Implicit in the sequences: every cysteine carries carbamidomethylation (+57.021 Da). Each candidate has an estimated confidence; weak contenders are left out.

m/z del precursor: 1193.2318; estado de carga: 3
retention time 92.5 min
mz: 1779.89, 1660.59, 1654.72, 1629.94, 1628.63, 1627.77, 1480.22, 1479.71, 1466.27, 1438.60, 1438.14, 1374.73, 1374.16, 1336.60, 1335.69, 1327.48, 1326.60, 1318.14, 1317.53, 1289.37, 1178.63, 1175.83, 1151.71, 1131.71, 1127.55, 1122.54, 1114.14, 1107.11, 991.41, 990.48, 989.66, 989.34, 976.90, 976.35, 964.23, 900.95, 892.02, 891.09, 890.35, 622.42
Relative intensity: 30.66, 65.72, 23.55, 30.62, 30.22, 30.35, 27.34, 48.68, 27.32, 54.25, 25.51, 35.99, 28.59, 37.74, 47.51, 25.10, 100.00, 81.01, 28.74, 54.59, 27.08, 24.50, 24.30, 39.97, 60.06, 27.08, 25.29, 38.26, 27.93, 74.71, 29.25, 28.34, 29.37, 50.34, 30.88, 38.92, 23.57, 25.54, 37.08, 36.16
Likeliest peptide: unidentified

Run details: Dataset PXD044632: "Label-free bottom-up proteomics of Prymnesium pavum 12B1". The sample under study is from Prymnesium parvum. Experimental condition: strain: 12B1; material: lyophilized cell pellet; extract: tryptic peptides (urea/SDS lysate). Protein digestion was performed with trypsin. Instrument: Orbitrap Fusion; fragmentation: CID. Expect fragment mass errors of up to 0.5 m/z.